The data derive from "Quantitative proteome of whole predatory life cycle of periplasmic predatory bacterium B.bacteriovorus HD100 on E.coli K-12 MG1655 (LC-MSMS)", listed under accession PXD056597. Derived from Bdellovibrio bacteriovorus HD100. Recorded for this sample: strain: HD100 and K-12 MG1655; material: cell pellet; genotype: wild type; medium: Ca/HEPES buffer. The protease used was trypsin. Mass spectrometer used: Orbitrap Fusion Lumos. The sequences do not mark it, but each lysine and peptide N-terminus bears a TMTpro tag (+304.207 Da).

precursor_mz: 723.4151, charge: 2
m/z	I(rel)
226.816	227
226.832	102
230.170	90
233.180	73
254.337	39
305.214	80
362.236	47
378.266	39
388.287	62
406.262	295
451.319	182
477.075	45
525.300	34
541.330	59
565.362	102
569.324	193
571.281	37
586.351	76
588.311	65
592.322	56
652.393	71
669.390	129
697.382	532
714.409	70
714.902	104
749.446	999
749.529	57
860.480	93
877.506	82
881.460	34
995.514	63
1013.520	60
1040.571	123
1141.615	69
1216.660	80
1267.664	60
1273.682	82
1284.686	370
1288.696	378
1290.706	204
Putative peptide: TYQPSNK (prob. 99%)
Modified residues: only the fixed ones
Chemical formula: C52[13C]14H106N12[15N]4O19
Precursor mass error: -1.0 ppm
Matched intensity: 58%
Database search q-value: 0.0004
From protein: Large ribosomal subunit protein bL34 (rpmH, A0A150WQE0)
Precursor neutral mass: 1444.816 Da
Labelled peaks: 451.319 y(1) +K, 565.362 y(2) +N, 652.393 y(3) +S, 749.446 y(4) +P, 877.506 y(5) +Q, 1040.571 y(6) +Y, 406.262 b(1) +T, 569.324 b(2) +Y, 697.382 b(3) +Q, 881.460 b(5) +PS, 995.514 b(6) +N, 860.480 y(5)-NH3, 378.266 a(1), 541.330 a(2), 669.390 a(3), 714.409 precursor-H2O++, 714.902 precursor-NH3++, 305.214 whole tag